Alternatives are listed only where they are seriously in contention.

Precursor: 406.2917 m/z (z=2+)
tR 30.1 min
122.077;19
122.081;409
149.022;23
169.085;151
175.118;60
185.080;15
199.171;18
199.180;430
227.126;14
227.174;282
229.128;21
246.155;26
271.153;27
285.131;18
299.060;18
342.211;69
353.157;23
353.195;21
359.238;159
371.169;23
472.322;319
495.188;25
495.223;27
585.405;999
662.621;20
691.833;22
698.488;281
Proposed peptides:
#1 ILLIIAR: 0.60
#2 IILLLAR: 0.35
Neutral mass: 810.569 Da
Peak assignments for the first candidate: 585.41 = y5, 199.18 = a2, 472.32 = y4, 227.17 = b2, 698.49 = y6, 359.24 = y3, 342.21 = y3-NH3, 175.12 = y1, 246.16 = y2, 229.13 = y2-NH3

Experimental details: The sample material stems from Spironucleus salmonicida. The protease used was trypsin. Spectra were acquired on Orbitrap Fusion Lumos.